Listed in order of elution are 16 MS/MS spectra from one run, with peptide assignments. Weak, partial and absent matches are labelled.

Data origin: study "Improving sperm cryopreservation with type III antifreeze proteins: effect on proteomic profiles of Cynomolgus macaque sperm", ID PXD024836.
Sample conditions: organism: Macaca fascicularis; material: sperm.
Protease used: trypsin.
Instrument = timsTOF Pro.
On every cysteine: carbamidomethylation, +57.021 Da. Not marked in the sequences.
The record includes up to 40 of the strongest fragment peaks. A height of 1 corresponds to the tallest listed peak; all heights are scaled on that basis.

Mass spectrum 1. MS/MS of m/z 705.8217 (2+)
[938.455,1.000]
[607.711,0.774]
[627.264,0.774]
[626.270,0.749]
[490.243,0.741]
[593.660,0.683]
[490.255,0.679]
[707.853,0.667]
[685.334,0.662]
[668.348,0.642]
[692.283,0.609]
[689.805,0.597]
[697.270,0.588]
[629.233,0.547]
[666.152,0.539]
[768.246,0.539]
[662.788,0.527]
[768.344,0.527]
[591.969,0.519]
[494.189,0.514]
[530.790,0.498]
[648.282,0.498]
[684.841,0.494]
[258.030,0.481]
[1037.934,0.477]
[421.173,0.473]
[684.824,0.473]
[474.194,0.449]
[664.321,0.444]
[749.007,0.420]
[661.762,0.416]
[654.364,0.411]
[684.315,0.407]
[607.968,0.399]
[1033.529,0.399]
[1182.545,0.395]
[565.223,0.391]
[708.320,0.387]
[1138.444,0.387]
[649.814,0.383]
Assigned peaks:
mz,ion
490.26,y4
626.27,b7-NH3
768.34,y6
938.46,y8
Suggested sequence: VNSGDGIDYSQQK
Confidence: 60%

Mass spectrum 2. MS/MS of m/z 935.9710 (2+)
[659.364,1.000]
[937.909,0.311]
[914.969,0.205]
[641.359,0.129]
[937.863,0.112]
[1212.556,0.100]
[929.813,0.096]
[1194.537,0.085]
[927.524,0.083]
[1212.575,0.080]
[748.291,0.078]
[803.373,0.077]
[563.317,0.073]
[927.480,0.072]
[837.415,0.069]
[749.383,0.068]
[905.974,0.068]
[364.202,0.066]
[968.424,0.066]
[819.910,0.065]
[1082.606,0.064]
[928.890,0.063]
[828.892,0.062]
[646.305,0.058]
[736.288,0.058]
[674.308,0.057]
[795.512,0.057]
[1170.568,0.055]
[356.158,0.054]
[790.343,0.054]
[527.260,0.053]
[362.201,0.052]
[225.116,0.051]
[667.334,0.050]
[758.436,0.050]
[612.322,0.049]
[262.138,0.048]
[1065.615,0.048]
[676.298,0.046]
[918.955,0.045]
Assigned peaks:
mz,ion
356.16,b5-H2O
362.20,y3
527.26,b6-H2O
641.36,y6-H2O
646.31,b13-H2O++
659.36,y6
674.31,b7
749.38,y13++
758.44,y7
819.91,y15-NH3++
1082.61,y10
1212.58,b12
Suggested sequence: GASGTK(carb)EDPNLVPSITNK
Confidence: 35%

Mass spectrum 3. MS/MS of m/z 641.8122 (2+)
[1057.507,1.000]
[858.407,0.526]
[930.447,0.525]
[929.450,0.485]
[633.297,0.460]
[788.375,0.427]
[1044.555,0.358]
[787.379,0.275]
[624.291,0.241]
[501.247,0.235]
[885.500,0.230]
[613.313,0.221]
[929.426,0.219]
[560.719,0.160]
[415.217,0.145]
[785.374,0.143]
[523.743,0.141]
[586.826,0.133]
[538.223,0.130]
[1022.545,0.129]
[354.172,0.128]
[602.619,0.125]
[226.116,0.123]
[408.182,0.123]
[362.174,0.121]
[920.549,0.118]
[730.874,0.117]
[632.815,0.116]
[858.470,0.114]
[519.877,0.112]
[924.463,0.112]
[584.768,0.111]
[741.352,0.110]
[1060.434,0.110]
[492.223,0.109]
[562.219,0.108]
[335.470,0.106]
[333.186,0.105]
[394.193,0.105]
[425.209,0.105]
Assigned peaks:
mz,ion
226.12,b2
354.17,b3
394.19,y7++
408.18,b4-NH3
425.21,b4
584.77,y11-NH3++
613.31,y5
632.82,p-H2O++
633.30,p-NH3++
787.38,y7
858.41,y8
929.45,y9
930.45,y9 isotope
1057.51,y10
Suggested sequence: PQQAASSFGPHR
Confidence: 85%
Modified residues: none
Matched intensity: 51%
Specificity: one end was not made by the enzyme
Order not shown by the fragments: P1-Q2, F8-R12

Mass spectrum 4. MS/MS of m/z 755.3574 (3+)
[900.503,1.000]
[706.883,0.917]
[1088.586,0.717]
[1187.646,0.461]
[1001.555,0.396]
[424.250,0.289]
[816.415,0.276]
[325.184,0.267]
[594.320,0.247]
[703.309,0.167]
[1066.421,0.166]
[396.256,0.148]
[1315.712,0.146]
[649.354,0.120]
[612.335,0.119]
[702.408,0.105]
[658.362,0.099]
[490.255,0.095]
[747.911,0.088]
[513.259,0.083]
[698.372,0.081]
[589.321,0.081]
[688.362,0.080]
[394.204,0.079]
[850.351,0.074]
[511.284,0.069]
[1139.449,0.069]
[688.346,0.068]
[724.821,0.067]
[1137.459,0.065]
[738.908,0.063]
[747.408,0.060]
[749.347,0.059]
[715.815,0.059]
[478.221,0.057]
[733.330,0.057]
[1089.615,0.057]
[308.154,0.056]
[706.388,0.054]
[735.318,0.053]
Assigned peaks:
mz,ion
688.36,b7
703.31,y6
715.82,y13-H2O++
724.82,y13++
749.35,p-H2O+++
816.42,b8
850.35,y7
1066.42,y9
1137.46,y10
Suggested sequence: IPSAVGYQPTLATDM(ox)GT(-h2o)MQER
Confidence: 25%
Other contenders: IPSAVGYQPTLATDM(ox)GTMQE(-h2o)R (15%)

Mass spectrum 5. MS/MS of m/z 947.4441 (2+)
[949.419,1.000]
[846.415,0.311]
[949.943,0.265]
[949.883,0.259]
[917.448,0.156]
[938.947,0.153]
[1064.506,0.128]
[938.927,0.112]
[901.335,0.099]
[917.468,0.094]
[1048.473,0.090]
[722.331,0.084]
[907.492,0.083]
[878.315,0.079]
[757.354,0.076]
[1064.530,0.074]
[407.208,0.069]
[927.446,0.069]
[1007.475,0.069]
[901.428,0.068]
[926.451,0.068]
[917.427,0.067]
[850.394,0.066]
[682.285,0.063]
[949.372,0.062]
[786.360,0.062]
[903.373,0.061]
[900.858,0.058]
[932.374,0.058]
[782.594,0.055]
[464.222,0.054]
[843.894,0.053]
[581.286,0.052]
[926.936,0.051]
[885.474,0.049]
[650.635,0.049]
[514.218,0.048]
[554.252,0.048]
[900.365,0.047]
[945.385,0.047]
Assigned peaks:
mz,ion
554.25,b5-NH3
757.35,b14-H2O++
846.42,y8
917.45,y9
938.95,p-NH3++
1048.47,b9
1064.53,y10
Suggested sequence: K(carb)LGDNCVFAPADVTSEK
Confidence: 40%

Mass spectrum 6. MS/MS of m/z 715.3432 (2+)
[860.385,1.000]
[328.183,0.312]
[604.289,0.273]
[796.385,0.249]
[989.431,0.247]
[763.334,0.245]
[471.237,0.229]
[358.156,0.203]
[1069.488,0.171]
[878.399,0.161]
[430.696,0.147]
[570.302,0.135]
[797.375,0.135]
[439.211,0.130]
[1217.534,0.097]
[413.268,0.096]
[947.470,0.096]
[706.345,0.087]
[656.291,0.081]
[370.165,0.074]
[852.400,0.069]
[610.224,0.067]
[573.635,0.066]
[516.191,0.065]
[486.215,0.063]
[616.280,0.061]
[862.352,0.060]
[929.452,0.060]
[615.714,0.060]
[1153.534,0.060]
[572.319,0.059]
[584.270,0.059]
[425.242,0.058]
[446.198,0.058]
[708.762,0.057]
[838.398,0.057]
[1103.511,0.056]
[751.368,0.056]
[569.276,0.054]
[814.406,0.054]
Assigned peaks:
mz,ion
328.18,b3
358.16,internal DLE
430.70,y8++
486.22,y9-H2O++
706.35,p-H2O++
763.33,y7
796.39,y8-CH4SO
860.39,y8
989.43,y9
1153.53,y11-CH4SO
1217.53,y11
Suggested sequence: LVDLEPGT(-h2o)M(ox)DSVR
Confidence: 35%
Other contenders: LVDLEPGTM(ox)DS(-h2o)VR (25%); LVDLEPGTM(ox)D(-h2o)SVR (25%)

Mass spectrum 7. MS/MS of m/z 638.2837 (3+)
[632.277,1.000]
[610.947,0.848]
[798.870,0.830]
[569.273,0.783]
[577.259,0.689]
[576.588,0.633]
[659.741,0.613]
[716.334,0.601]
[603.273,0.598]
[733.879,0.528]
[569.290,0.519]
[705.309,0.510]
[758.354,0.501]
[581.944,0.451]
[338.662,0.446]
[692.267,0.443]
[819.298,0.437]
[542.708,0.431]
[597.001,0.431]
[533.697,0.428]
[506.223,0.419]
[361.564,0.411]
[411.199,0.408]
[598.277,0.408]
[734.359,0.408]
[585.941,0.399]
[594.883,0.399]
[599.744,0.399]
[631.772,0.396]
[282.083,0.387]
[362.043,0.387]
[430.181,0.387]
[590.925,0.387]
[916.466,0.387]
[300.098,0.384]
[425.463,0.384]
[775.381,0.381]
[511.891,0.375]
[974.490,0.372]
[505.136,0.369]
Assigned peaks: no ion series assigned
Suggested sequence: unknown

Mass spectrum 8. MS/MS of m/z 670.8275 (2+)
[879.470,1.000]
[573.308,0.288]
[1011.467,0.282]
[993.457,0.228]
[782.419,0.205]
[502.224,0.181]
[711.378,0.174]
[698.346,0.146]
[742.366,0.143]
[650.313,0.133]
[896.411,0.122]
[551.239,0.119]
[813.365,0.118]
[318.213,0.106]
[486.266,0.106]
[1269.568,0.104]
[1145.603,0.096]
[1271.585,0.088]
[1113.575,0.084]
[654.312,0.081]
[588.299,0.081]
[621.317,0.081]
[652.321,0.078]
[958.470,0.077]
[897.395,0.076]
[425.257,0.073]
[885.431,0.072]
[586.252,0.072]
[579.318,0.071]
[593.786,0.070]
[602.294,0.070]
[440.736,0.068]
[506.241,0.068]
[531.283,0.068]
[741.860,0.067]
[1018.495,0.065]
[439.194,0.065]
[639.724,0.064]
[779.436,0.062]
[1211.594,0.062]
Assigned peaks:
mz,ion
506.24,y9++
551.24,y5
650.31,y6
813.37,y7
896.41,y8-H2O
897.40,y8-NH3
993.46,y9-H2O
1011.47,y9
Suggested sequence: VT(-h2o)FPTYVMGDTK
Confidence: 35%

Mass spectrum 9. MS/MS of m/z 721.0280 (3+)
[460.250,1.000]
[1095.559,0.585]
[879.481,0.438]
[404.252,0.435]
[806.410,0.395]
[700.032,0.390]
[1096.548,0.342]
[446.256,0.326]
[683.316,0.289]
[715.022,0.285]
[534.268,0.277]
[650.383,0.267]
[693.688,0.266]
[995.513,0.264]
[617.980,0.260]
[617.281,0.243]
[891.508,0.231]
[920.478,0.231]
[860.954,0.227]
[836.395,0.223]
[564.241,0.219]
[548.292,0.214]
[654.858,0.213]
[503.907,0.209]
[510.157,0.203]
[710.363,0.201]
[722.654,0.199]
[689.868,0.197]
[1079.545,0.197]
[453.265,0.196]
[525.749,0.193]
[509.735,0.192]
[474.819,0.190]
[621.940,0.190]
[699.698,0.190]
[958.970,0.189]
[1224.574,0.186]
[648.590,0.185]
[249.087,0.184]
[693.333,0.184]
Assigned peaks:
mz,ion
404.25,y4
460.25,b9++
650.38,y6
683.32,b13-H2O++
699.70,p-CH4SO+++
700.03,p-CH4SO+++ isotope
715.02,p-H2O+++
806.41,b8
879.48,y8
958.97,y18-NH3++
1095.56,y10
1224.57,y11-H2O
Suggested sequence: NLHSITGT(-h2o)LM(ox)TDTQFVSAVK
Confidence: 15%
Other contenders: NLHSIT(-h2o)GTLM(ox)TDTQFVSAVK (15%); NLHS(-h2o)ITGTLM(ox)TDTQFVSAVK (10%)

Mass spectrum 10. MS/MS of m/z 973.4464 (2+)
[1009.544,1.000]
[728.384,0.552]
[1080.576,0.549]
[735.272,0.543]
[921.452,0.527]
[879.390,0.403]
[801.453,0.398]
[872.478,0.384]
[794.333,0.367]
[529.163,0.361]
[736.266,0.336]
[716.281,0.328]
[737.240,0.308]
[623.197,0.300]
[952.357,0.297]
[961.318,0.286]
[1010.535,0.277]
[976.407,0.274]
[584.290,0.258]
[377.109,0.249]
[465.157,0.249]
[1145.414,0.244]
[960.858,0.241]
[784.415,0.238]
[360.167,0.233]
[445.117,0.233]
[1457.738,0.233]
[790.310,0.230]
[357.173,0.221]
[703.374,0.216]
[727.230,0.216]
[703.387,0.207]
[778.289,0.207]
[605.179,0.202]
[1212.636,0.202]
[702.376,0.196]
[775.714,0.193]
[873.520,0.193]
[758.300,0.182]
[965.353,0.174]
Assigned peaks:
mz,ion
377.11,internal CSE
702.38,y6
728.38,y13++
735.27,b7
784.42,y7-NH3
801.45,y7
872.48,y8
1009.54,y9
1080.58,y10
Suggested sequence: GGCSEMLMAHAVTQLANR
Confidence: 90%
Modified residues: only the fixed ones
Matched intensity: 33%
Specificity: one end was not made by the enzyme
Order not shown by the fragments: G1-E5, M6-L7, T13-R18

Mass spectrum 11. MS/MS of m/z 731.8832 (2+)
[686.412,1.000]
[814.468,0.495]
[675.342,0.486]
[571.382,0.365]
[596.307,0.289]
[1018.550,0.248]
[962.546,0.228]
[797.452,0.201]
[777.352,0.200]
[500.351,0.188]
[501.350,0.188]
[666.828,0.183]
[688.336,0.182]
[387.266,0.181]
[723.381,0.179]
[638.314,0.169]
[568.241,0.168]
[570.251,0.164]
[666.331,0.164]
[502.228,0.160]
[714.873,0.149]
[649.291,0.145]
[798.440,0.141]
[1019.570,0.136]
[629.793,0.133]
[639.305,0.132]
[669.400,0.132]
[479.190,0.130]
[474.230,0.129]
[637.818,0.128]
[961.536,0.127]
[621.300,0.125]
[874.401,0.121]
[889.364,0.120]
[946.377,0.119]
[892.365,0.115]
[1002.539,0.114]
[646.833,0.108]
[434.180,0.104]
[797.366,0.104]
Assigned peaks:
mz,ion
387.27,y3
500.35,y4
502.23,b5-H2O
571.38,y5
637.82,y11-H2O++
638.31,y11-NH3++
646.83,y11++
649.29,b6-H2O
666.33,y12-H2O++
666.83,y12-NH3++
675.34,y12++
723.38,p-NH3++
777.35,b7-H2O
892.37,b8
946.38,b9-NH3
Suggested sequence: LGEYGFQN(-nh3)AILVR
Confidence: 15%
Other contenders: LGEYGFQN(-nh3)ALIVR (15%); LGEYGFQ(-nh3)NAILVR (10%)

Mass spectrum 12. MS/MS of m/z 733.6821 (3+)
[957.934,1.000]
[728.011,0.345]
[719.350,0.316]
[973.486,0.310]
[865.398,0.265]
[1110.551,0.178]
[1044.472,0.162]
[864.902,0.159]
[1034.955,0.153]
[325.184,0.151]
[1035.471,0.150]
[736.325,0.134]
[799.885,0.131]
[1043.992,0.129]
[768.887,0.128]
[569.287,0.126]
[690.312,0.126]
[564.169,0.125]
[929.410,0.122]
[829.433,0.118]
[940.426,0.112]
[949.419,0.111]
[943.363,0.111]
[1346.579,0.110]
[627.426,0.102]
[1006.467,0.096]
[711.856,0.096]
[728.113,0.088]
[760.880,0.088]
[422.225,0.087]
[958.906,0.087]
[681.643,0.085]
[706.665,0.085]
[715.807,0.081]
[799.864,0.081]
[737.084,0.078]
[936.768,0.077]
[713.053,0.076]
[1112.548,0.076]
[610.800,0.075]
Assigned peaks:
mz,ion
325.18,b3-NH3
422.23,y4
569.29,y5
610.80,y11-H2O++
728.01,p-NH3+++
829.43,y7
864.90,y15++
865.40,y15++ isotope
929.41,y16++
949.42,y17-NH3++
957.93,y17++
973.49,y9
1034.96,y18-NH3++
1110.55,y10
Suggested sequence: LK(carb)GEMMDLQHGSLFFSTSK
Confidence: 35%

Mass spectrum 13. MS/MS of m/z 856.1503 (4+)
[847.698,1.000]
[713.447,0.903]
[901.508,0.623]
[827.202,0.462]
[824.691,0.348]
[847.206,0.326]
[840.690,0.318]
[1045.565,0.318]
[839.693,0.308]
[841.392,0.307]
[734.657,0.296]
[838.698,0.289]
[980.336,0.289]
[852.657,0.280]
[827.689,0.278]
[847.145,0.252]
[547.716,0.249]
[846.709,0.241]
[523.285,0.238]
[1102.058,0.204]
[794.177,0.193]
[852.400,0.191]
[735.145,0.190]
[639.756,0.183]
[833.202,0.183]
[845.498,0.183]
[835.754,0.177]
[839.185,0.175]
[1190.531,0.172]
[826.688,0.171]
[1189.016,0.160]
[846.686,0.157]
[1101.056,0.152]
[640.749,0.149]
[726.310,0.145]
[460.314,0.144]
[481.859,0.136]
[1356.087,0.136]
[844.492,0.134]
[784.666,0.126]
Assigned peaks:
mz,ion
460.31,y4
523.29,y11++
639.76,b11++
713.45,y7
844.49,y8
901.51,y9
980.34,b8
1045.57,y11
1101.06,y23++
1189.02,b22++
Suggested sequence: KEAESCDCLQGFQLTHSLGGGTGSGMGT(-h2o)LLISK
Confidence: 20%
Other contenders: KEAESCDCLQGFQLTHSLGGGTGSGMGT(-h2o)LLLSK (20%)

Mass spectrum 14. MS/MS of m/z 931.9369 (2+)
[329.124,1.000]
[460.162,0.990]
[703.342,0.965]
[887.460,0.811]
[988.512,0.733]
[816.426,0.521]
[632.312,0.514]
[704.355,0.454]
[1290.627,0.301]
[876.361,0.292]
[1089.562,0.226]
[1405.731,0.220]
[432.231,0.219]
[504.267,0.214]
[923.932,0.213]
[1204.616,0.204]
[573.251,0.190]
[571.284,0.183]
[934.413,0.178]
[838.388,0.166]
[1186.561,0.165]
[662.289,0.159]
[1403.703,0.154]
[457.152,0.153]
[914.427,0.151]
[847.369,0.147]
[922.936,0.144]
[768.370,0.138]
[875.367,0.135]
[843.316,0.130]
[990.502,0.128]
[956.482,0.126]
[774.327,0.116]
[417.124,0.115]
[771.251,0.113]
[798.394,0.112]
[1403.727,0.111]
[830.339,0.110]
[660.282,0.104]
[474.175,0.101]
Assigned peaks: no ion series assigned
Suggested sequence: no reliable match

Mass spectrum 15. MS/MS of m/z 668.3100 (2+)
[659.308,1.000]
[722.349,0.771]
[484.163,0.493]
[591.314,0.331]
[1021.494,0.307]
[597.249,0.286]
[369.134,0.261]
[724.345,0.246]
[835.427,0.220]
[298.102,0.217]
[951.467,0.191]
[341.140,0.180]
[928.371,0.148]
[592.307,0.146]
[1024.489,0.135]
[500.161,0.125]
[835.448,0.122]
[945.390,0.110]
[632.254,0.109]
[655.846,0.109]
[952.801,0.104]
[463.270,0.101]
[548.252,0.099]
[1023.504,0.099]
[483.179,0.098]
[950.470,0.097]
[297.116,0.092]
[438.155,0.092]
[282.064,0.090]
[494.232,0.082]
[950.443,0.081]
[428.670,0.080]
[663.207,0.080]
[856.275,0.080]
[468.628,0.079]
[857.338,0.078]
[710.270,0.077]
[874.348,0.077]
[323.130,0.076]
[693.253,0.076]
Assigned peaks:
mz,ion
297.12,b3-H2O
298.10,b3-NH3
369.13,b4-NH3
483.18,b5-H2O
484.16,b5-NH3
591.31,y5
597.25,b6-NH3
659.31,p-H2O++
722.35,y6
835.45,y7
857.34,b8-NH3
874.35,b8
928.37,b9-NH3
945.39,b9
950.47,y8
1021.49,y9
Suggested sequence: QN(deam)AADIMEAMLK
Confidence: 98%
Modified residues: deamidation on N2
Matched intensity: 62%
Order not shown by the fragments: Q1-A3, M10-K12

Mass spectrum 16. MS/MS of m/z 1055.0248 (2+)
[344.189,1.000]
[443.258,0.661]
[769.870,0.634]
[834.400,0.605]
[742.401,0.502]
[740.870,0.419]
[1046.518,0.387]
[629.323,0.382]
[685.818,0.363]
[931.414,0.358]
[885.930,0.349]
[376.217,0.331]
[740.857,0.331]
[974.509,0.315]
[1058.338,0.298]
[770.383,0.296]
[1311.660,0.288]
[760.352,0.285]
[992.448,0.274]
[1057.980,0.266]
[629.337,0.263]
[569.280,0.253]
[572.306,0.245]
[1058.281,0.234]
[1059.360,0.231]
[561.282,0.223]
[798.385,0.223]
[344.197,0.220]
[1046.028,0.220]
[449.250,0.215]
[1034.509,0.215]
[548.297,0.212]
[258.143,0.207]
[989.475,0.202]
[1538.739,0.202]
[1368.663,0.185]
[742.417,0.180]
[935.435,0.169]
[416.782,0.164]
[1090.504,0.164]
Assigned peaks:
mz,ion
258.14,y2-NH3
344.20,b3
376.22,y3
443.26,b4
548.30,y5
572.31,b5
629.32,b6
740.87,y13++
742.42,b7
798.39,y7
935.44,y8
974.51,b9
1034.51,y9
1046.03,p-H2O++
1046.52,p-NH3++
1311.66,b12
Suggested sequence: (+26)-FGIVEGLMTTVHSYTATQK
Confidence: 90%
Modified residues: an acetaldehyde adduct on the N-terminus
Matched intensity: 37%
Order not shown by the fragments: F1-I3, M8-T9, S13-Y14, T15-A16, T17-K19